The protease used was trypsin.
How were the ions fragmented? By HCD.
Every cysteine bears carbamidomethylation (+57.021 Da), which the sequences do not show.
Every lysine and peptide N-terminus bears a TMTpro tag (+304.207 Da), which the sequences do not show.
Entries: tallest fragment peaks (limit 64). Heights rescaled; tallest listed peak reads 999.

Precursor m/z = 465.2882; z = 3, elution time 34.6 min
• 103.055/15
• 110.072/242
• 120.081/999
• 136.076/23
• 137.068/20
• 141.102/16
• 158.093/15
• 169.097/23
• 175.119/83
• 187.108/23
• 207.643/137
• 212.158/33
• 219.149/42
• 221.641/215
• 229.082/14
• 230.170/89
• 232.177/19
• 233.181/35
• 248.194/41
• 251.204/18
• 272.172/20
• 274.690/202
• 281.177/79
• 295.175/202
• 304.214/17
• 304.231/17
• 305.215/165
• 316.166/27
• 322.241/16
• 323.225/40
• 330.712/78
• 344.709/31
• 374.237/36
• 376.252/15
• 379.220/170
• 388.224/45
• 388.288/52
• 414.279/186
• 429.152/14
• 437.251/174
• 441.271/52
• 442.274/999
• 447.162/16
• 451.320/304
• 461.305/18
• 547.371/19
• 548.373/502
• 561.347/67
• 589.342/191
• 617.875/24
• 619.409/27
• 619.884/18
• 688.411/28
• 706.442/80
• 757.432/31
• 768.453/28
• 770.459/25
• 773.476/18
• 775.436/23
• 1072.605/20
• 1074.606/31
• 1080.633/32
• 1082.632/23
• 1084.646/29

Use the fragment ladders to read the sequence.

For precursor m/z 465.2882 and charge 3+: neutral mass 1392.843 Da.

y ladder from the C-terminus, baseline water + proton = 19.018:
y1 451.320: +432.302 = K(+304.21)
y2 548.373: +97.053 = P
y3 619.409: +71.036 = A
y4 706.442: +87.033 = S
Between the last y ion and the whole peptide (MH+): 687.41 = an unassigned stretch

b ladder from the N-terminus, baseline proton = 1.007:
b1 442.274: +441.267 = H with the terminal +304.21
b2 589.342: +147.068 = F
b3 688.411: +99.069 = V
b4 775.436: +87.025 = S
Between the last b ion and the whole peptide (MH+ - H2O): 600.40 = an unassigned stretch

HFVSAPK, calculated mass 1392.837 Da, is the peptide that was matched.

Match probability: 98%
Peak labels: 110.072: imm. H, 120.081: imm. F, 141.102: internal-AP-28, 169.097: internal-AP, 187.108: internal-VS, 221.641: b1(2+), 274.690: y2(2+), 295.175: b2(2+), 305.215: whole tag, 344.709: b3(2+), 379.220: b4-18(2+), 388.224: b4(2+), 414.279: a1, 442.274: b1, 451.320: y1, 548.373: y2, 561.347: a2, 589.342: b2, 619.409: y3, 688.411: b3, 706.442: y4, 757.432: b4-18, 775.436: b4